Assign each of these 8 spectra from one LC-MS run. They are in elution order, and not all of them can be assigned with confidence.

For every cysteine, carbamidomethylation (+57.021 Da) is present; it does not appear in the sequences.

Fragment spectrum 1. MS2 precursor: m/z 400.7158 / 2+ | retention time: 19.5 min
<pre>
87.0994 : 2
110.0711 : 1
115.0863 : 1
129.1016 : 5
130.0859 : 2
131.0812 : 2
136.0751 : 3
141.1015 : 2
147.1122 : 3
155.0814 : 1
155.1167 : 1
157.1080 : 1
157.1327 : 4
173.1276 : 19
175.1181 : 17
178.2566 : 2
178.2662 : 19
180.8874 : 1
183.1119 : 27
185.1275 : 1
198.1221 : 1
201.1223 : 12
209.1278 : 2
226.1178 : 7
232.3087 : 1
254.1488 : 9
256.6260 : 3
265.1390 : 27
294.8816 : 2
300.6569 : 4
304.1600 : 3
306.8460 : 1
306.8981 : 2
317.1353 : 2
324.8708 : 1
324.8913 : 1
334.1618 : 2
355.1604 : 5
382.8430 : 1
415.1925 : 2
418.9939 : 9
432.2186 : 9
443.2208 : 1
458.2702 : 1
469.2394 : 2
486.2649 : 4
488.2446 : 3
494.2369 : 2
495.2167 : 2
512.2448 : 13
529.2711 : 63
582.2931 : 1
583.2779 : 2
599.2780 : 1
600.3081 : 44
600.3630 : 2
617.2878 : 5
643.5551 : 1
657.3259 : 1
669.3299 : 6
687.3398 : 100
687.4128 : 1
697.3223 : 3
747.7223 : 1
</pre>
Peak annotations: y1-H2O+ 157.1080, a2+ 173.1276, y1+ 175.1181, b2-H2O+ 183.1119, internal PQ-CO 198.1221, b2+ 201.1223, internal PQ 226.1178, b3-H2O+ 254.1488, y4-NH3++ 256.6260, y4++ 265.1390, y5++ 300.6569, y2+ 304.1600, internal PQE 355.1604, y3-NH3+ 415.1925, y3+ 432.2186, y4-NH3+ 512.2448, y4+ 529.2711, y5-H2O+ 582.2931, y5-NH3+ 583.2779, y5+ 600.3081, y6-H2O+ 669.3299, y6+ 687.3398
Top hit: ISAPQER (confidence 99%)
Modifications: none
Formula: C33H57N11O12
Matched intensity: 78%

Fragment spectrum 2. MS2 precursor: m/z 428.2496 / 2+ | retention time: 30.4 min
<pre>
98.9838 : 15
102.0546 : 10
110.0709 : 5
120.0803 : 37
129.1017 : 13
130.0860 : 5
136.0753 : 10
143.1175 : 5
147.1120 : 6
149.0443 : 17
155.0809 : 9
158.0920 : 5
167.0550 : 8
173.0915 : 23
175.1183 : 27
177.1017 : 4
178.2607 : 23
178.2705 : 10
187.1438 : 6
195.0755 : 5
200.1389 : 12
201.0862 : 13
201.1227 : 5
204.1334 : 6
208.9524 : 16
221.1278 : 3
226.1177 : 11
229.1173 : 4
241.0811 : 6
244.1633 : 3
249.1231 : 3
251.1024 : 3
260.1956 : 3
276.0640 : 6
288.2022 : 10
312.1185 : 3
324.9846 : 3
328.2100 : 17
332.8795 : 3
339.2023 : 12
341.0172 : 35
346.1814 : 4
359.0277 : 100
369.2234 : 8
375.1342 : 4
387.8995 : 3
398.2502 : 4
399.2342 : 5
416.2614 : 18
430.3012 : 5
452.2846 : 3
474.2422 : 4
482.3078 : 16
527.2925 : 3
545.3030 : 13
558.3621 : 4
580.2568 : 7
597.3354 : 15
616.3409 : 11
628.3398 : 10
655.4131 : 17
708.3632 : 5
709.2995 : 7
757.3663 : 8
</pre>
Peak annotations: E immonium 102.0546, y1-H2O+ 129.1017, y1-NH3+ 130.0860, y1+ 147.1120, a2+ 173.0915, b2+ 201.0862, y2+ 204.1334, y6++ 328.2100, y4+ 430.3012, y5+ 558.3621, y6+ 655.4131
Top hit: AEPQILGK (confidence 90%)
Modifications: none
Formula: C38H66N10O12
Matched intensity: 17%

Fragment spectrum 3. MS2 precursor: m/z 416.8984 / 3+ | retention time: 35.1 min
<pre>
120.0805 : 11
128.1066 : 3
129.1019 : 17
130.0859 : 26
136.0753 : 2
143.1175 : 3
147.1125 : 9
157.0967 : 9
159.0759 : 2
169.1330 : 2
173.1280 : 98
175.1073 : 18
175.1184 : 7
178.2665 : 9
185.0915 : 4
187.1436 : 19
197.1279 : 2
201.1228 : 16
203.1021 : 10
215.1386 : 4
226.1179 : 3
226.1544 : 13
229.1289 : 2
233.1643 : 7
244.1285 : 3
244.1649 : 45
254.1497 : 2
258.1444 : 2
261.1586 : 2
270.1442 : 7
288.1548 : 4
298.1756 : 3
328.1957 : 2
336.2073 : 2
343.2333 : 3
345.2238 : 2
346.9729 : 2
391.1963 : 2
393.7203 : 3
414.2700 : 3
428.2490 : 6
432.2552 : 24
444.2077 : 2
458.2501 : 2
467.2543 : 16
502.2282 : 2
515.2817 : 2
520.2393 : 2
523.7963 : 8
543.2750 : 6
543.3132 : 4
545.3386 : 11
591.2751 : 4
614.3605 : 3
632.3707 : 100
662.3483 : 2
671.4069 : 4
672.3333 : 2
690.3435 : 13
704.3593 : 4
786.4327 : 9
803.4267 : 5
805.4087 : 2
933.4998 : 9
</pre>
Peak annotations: F immonium 120.0805, y1-H2O+ 129.1019, y1-NH3+ 130.0859, y1+ 147.1125, a2+ 175.1073, b2-H2O+ 185.0915, b2+ 203.1021, y2-H2O+ 226.1544, y2+ 244.1649, b3-H2O+ 298.1756, y6++ 336.2073, y3+ 343.2333, internal FDK 391.1963, y7++ 393.7203, y4+ 414.2700, internal KEAV 428.2490, internal DKEA 444.2077, y8-H2O++ 458.2501, y8++ 467.2543, y9-NH3++ 515.2817, internal FDKE 520.2393, y9++ 523.7963, b10-NH3++ 543.2750, y5+ 543.3132, y6+ 671.4069, y7+ 786.4327, y8+ 933.4998
Top hit: TTIFDKEAVPK (confidence 99%)
Modifications: none
Formula: C57H93N13O18
Matched intensity: 38%

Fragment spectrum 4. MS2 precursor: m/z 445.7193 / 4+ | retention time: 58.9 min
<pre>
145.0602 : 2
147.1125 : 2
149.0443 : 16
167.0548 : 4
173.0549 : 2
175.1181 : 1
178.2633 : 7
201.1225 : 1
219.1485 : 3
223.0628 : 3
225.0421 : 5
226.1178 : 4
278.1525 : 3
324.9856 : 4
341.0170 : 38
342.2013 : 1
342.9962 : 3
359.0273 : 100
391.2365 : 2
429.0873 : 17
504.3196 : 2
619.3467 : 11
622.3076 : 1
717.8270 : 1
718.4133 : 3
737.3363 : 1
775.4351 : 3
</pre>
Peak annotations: y1+ 175.1181, a2+ 219.1485, y4+ 622.3076, y11++ 717.8270, y5+ 737.3363
Top hit: VFVDGHQLFDFYHR (confidence 90%)
Modifications: none
Formula: C85H114N22O21
Matched intensity: 3%

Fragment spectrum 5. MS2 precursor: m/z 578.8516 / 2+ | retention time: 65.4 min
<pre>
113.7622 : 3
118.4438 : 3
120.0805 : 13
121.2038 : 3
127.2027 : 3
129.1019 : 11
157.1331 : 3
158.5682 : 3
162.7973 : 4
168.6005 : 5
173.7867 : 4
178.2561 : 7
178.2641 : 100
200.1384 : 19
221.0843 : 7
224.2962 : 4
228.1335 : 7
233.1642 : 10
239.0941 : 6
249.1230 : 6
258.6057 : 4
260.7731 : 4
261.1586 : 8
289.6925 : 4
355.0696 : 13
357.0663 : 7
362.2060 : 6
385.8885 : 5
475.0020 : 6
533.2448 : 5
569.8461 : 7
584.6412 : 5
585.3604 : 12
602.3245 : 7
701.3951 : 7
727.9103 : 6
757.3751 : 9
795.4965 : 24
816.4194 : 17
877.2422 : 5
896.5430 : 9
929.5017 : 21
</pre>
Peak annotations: F immonium 120.0805, y1-H2O+ 129.1019, a2+ 233.1642, b2+ 261.1586, b3+ 362.2060, precursor-H2O++ 569.8461, y5+ 585.3604, y7+ 795.4965, y8+ 896.5430
Top hit: LFTPLPEIVK (confidence 90%)
Modifications: none
Formula: C57H93N11O14
Matched intensity: 24%

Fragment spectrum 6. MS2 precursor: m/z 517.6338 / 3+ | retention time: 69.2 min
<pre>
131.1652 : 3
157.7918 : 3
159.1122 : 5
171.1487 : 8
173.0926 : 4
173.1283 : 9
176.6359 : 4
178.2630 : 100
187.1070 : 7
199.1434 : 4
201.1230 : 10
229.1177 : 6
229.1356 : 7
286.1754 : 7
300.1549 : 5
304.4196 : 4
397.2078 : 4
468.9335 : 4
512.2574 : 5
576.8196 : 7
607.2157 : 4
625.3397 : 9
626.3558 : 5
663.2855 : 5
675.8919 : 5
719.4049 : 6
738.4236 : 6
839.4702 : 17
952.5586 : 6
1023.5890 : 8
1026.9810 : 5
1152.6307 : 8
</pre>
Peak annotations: a2+ 173.1283, b2+ 201.1230, internal SVV 286.1754, internal VEA 300.1549, y4+ 512.2574, y10++ 576.8196, y5+ 625.3397, y11++ 626.3558, y12++ 675.8919, y13++ 719.4049, y6+ 738.4236, y7+ 839.4702, y8+ 952.5586, y9+ 1023.5890, y10+ 1152.6307
Top hit: ISVVEALTLLNNHK (confidence 99%)
Modifications: none
Formula: C69H119N19O21
Matched intensity: 39%

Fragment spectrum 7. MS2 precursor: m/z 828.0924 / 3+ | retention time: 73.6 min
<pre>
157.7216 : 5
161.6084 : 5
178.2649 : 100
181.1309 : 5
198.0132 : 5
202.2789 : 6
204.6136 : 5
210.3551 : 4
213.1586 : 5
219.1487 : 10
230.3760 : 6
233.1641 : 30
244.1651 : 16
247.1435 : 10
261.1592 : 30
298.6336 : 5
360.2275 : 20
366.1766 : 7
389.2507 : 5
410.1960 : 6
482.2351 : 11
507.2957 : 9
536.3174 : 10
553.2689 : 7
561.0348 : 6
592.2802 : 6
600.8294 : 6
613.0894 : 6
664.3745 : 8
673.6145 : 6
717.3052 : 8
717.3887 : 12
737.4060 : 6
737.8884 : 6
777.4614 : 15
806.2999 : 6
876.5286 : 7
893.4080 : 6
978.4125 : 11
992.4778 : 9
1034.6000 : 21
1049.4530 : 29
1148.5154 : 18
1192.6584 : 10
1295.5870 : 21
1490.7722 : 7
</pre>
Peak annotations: y3+ 389.2507, b7+ 482.2351, y4+ 536.3174, b8+ 553.2689, b9-H2O+ 592.2802, y5+ 664.3745, y14++ 717.3887, y6+ 777.4614, y7+ 876.5286, b12+ 893.4080, b13+ 992.4778, y9+ 1034.6000, y11+ 1192.6584
Top hit: AGGPGAAAGPGEVGPGSGTGTVLQFLTR (confidence 90%)
Modifications: none
Formula: C107H172N32O36
Matched intensity: 23%

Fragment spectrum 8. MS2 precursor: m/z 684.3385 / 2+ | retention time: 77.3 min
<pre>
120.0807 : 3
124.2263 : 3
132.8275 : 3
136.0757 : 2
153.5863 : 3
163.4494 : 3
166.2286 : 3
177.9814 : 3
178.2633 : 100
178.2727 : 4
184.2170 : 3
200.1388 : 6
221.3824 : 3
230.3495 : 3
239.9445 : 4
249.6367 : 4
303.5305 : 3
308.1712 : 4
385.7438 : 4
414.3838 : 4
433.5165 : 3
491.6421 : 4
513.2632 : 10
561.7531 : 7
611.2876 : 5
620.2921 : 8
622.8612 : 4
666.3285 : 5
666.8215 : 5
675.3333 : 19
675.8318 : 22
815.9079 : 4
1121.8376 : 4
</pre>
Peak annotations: F immonium 120.0807, a2+ 200.1388, b6+ 620.2921, precursor-H2O++ 675.3333, precursor-NH3++ 675.8318
Top hit: QVSFTGKQGEMR (confidence 60%); or another sequence or form (confidence 40%)

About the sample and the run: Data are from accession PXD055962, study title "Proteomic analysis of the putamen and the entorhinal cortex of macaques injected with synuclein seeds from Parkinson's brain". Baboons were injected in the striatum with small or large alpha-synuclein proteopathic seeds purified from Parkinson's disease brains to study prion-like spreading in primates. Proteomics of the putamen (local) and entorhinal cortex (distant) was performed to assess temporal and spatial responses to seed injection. The protease here was trypsin. The instrument in this experiment was Orbitrap Fusion Lumos; ions were fragmented by HCD.